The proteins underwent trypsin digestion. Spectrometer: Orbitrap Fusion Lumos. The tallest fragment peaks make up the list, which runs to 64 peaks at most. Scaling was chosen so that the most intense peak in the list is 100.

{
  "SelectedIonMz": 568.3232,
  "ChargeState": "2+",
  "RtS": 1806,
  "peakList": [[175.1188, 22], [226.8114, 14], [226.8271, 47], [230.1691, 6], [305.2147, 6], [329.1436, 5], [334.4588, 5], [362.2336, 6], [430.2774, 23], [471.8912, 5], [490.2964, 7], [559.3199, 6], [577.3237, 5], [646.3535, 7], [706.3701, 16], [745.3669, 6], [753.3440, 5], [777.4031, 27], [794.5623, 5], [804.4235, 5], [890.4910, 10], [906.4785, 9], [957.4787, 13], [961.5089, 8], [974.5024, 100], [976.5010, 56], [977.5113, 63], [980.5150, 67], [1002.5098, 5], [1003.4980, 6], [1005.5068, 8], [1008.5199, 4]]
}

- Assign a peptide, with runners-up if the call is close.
  (tmtpro)-GQSEAIAR
Chance of being right: 99%

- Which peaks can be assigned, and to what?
  b5 777.40, y4 430.28, y1 175.12, b4 706.37, b6 890.49, b2 490.30, y6 646.35, y5 559.32, cleaved tag 305.21, b1 362.23, b3 577.32

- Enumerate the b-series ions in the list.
  b1, b2, b3, b4, b5 and b6.

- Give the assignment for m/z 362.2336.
  m/z 362.2336, ion b1, the first residue (G), charge 1+.

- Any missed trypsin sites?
  Missed cleavages: none.